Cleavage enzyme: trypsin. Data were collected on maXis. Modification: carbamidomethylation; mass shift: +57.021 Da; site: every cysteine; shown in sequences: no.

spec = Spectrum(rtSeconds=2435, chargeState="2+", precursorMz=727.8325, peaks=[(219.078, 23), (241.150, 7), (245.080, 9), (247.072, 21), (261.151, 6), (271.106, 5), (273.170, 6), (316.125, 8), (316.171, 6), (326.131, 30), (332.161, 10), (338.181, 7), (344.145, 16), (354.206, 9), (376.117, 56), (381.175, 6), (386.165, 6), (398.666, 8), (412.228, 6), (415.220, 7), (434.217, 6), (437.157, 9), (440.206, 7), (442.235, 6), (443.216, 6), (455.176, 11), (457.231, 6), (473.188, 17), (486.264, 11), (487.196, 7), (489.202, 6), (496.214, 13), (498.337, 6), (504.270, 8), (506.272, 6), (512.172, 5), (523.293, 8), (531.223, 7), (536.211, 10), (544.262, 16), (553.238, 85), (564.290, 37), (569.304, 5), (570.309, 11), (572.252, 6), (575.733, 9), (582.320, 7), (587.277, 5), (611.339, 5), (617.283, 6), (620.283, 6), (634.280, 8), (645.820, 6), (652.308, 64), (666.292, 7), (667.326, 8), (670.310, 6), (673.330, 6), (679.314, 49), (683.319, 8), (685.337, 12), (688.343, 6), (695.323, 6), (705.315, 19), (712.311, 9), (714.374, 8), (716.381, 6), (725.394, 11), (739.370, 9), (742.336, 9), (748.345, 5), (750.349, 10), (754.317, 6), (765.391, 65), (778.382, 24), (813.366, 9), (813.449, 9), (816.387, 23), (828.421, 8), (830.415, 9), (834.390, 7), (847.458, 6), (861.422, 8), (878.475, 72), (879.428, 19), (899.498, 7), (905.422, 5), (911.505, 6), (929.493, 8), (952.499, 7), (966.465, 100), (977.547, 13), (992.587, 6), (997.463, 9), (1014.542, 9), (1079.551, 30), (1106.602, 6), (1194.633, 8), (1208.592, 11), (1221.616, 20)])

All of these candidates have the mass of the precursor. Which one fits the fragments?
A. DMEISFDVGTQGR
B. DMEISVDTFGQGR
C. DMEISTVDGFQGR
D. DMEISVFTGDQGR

C, sequence DMEISTVDGFQGR. b and y ions matched: 8 for A, 9 for B, 11 for C and 8 for D.

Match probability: 99%
Marked peaks: 564.290 y(5), 679.314 y(6) +D, 778.382 y(7) +V, 879.428 y(8) +T, 966.465 y(9) +S, 1079.551 y(10) +I, 1208.592 y(11) +E, 670.310 y(12)^2 +M, 247.072 b(2) +DM, 376.117 b(3) +E, 489.202 b(4) +I, 861.422 y(8)-18, 219.078 a(2)